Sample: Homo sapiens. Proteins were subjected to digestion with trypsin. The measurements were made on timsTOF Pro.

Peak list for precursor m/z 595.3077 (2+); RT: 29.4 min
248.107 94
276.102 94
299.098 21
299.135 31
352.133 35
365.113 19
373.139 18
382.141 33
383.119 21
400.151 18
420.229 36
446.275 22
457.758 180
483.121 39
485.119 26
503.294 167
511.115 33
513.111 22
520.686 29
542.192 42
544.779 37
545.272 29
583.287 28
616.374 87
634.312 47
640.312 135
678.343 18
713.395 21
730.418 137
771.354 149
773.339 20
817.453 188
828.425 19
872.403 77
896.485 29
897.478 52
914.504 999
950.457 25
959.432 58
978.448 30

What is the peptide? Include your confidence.
TC[Propionamide]PSNLGTGLR
Probability: 99%

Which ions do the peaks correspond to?
248.107: a2; 276.102: b2; 299.135: internal-PSN; 446.275: y4; 457.758: y9++; 503.294: y5; 544.779: y10++; 616.374: y6; 713.395: y7-NH3; 730.418: y7; 817.453: y8; 896.485: y9-H2O; 897.478: y9-NH3; 914.504: y9

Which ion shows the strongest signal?
Identity of m/z 914.504: y9 - the last 9 residues (PSNLGTGLR), charge 1+.